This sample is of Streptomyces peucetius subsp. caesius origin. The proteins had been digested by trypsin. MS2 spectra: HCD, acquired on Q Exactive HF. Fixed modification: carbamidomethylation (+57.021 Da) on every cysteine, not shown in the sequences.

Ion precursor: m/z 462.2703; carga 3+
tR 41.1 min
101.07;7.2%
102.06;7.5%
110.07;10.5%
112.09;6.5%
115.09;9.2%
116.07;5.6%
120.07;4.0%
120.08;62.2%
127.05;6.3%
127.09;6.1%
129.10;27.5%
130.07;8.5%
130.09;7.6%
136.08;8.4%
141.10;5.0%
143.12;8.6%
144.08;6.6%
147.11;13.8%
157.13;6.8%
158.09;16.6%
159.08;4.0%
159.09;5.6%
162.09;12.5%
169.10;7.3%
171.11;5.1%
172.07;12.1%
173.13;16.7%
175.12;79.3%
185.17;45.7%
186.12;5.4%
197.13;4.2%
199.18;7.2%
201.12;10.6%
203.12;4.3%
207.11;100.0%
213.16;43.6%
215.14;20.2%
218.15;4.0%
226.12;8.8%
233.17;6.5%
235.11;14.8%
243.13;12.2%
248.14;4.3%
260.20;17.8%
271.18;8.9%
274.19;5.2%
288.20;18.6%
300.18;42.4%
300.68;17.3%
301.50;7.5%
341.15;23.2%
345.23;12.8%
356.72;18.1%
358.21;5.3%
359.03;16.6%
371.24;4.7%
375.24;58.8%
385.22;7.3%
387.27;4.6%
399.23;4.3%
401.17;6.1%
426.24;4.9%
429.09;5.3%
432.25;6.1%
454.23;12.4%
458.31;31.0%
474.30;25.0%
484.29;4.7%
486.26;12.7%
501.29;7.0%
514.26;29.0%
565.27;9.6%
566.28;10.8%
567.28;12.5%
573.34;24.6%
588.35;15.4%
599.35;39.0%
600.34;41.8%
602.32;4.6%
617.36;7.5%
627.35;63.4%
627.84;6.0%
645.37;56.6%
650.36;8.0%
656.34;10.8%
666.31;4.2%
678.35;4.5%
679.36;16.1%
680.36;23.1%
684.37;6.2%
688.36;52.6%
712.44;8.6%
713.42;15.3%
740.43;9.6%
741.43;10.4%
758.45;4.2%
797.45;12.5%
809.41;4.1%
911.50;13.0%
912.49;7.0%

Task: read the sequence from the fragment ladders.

The 3+ precursor ion, m/z 462.2703, has neutral mass 1383.789 Da.

Series: y; read from: C-terminus; start: water plus a proton (19.018):
y1 175.12: +156.10 = R
y2 288.20: +113.08 = L/I
y3 375.24: +87.04 = S
y4 474.30: +99.06 = V
y5 588.35: +114.05 = N
y6 645.37: +57.02 = G
y7 758.45: +113.08 = L/I
The last y ion falls 626.35 short of MH+, which corresponds to a gap, left open

Start at 1.007 (a proton) and follow the b series from the N-terminus:
b(n) 385.22: +384.21 = a gap, left open
b(n) 514.26: +129.04 = E
b(n) 627.35: +113.09 = L/I
b(n) 740.43: +113.08 = L/I
b(n) 797.45: +57.02 = G
b(n) 911.50: +114.05 = N

What the steps support is <384.21>ELLGNVSLR; they leave the rest open. Any L could be I.

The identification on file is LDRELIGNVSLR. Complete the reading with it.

384.21 = LDR (calculated 384.212)
Whole peptide: calculated 1383.783 Da, measured 1383.789.

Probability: 99%
Assigned peaks:
| m/z | ion |
|---|---|
| 102.06 | imm E |
| 112.09 | imm R-NH3 |
| 158.09 | y1-NH3 |
| 175.12 | y1 |
| 201.12 | a2 |
| 271.18 | y2-NH3 |
| 288.20 | y2 |
| 358.21 | y3-NH3 |
| 375.24 | y3 |
| 385.22 | b3 |
| 399.23 | b7++ |
| 474.30 | y4 |
| 486.26 | a4 |
| 514.26 | b4 |
| 588.35 | y5 |
| 599.35 | a5 |
| 627.35 | b5 |
| 627.84 | y11-NH3++ |
| 645.37 | y6 |
| 712.44 | a6 |
| 740.43 | b6 |
| 741.43 | y7-NH3 |
| 758.45 | y7 |
| 797.45 | b7 |
| 911.50 | b8 |
Likely interfering peptide: SFDDLGIR/2 at m/z 461.74, with b2 235.11, y3 345.23, y4 458.31, y5 573.34, y6 688.36